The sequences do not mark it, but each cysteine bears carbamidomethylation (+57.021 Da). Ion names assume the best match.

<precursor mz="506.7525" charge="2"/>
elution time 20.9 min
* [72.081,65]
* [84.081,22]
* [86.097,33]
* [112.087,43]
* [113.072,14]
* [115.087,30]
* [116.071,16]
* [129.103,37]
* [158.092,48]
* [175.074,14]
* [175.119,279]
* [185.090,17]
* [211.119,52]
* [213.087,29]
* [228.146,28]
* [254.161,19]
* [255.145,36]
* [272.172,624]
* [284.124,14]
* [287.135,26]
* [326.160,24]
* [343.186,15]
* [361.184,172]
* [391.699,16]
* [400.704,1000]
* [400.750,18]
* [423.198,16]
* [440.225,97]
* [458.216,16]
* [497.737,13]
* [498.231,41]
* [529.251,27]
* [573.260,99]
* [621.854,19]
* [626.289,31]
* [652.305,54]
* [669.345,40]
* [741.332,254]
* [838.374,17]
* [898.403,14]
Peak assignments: 175.119 [y1 +R], 272.172 [y2 +P], 343.186 [b2 +WR], 529.251 [b4 +GE], 741.332 [b6 +PD], 158.092 [y1-NH3], 254.161 [y2-H2O], 255.145 [y2-NH3], 652.305 [y6-H2O], 326.160 [b2-NH3], 185.090 [PD-CO internal], 213.087 [PD internal], 284.124 [GEP internal], 440.225 [RGEP internal], 112.087 [R-NH3 immonium]
First choice: WRGEPDPR
Estimated probability: 95%
Other contenders: none
Chemical formula: C44H65N15O13; Intensity explained: 46%; Cleavages seen: 4 of 7; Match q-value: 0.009; Source protein: citrate synthase (unknown stereospecificity) (OGH68_15845, A0ABY6I728); Location: 149-156; Organism: Streptomyces peucetius; Measured neutral mass: 1011.490 Da; Residues whose order the peaks leave open: W1-R2, G3-E4, P5-D6

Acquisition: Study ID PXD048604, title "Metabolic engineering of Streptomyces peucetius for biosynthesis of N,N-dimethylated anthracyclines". Source species: Streptomyces peucetius subsp. caesius. The proteins had been digested by trypsin. The peptide ions were fragmented by HCD; the mass spectrometer was Q Exactive HF.